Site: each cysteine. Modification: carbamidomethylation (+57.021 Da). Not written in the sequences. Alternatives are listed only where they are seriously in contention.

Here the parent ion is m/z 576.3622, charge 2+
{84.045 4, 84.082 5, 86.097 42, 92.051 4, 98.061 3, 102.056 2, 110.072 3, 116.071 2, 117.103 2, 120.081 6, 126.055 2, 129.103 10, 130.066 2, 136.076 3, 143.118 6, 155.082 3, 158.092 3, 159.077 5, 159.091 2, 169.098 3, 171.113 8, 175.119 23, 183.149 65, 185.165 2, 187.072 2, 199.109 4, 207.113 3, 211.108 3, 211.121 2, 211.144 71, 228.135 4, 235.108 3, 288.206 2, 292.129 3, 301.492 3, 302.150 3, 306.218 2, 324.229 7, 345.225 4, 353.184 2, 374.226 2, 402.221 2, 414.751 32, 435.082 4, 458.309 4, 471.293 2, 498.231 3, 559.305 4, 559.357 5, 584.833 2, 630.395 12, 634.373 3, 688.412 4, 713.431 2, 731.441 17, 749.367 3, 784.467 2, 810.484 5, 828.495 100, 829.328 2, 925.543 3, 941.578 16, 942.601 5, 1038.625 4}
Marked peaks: 175.119 -> y1, 288.206 -> y2, 345.225 -> y3, 458.309 -> y4, 559.357 -> y5, 630.395 -> y6, 731.441 -> y7, 828.495 -> y8, 414.751 -> y8(2+), 941.578 -> y9, 471.293 -> y9(2+), 1038.625 -> y10, 211.144 -> b2, 324.229 -> b3, 158.092 -> y1-17, 713.431 -> y7-18, 810.484 -> y8-18, 306.218 -> b3-18, 183.149 -> a2, 143.118 -> internal LG-28, 171.113 -> internal LG, 199.109 -> internal PT, 86.097 -> imm(L/I)
ID: LPLPTATLGLR [99%]
Calculated mass: 1150.7074 Da; Cleavages seen: 10 of 10; Observed mass: 1150.710 Da

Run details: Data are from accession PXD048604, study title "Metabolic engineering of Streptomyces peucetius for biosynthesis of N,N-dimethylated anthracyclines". The sample was prepared from Streptomyces peucetius subsp. caesius. Digest: trypsin. Spectra were recorded on Q Exactive HF using HCD fragmentation.